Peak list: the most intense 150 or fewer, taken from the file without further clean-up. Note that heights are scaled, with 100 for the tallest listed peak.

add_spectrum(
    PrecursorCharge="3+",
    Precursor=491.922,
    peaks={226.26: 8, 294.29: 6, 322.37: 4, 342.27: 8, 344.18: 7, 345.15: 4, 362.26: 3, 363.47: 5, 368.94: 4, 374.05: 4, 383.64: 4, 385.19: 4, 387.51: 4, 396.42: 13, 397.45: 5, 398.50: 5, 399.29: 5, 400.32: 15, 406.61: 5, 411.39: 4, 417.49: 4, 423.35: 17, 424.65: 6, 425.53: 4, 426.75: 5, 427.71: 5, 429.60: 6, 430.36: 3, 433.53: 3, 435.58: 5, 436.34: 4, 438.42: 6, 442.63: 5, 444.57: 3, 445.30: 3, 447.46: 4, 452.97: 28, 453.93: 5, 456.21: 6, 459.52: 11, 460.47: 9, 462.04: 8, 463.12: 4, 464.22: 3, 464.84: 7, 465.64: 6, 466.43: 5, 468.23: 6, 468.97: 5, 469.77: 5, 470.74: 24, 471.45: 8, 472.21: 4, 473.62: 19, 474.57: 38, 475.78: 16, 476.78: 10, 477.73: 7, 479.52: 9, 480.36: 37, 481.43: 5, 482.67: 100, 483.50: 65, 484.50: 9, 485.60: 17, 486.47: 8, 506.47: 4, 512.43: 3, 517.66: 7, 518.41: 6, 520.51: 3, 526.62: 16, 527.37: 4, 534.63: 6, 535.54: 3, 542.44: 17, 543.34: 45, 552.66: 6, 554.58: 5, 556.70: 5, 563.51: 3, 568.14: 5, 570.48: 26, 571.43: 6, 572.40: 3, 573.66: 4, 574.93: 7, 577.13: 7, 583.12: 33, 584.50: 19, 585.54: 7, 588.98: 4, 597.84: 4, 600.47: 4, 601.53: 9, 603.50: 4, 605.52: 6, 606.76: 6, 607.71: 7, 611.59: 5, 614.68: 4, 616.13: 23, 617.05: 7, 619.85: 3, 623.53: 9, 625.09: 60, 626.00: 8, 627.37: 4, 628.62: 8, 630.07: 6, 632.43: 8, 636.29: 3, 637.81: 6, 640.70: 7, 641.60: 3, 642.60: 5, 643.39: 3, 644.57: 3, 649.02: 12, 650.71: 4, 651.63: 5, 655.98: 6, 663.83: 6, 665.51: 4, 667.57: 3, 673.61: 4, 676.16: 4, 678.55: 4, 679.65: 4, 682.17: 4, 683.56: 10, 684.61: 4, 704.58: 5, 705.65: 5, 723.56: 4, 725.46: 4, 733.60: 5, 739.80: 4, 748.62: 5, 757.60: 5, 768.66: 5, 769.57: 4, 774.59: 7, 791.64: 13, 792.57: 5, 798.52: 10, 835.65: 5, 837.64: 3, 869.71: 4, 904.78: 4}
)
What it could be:
* KPHLEGELM[Oxidation]TFR - very high, 99%
Modified residues: oxidation on M9; Share of listed intensity explained: 18%; Cleavages seen: 7 of 11; Protein's organism: Selaginella moellendorffii; Measured neutral mass: 1472.744 Da; Order not shown by the fragments: K1-P2, L4-E5, G6-E7, F11-R12
Peaks accounted for:
ion	m/z
b2	226.26
y2	322.37
b3	363.47
b7^2	396.42
y3	423.35
b8^2	452.97
b4-17	459.52
b9^2	526.62
y4	570.48
y4 13C	571.43
b5	605.52
y10^2	625.09
y5	683.56
y5 13C	684.61
b7	791.64
b7 13C	792.57

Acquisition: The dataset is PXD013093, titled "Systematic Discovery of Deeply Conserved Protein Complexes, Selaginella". The sample analysed here came from Selaginella moellendorffii. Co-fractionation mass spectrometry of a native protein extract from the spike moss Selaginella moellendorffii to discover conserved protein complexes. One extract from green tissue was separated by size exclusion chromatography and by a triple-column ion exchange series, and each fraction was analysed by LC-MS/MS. Sample details: run type: fraction series; material: green tissue; extract: native protein extract, size exclusion chromatography; fraction: SEC fraction 20. enzyme=trypsin. The mass spectrometer used for acquisition was Orbitrap Fusion Lumos. Low-resolution MS/MS; allow 0.5 m/z on fragment masses.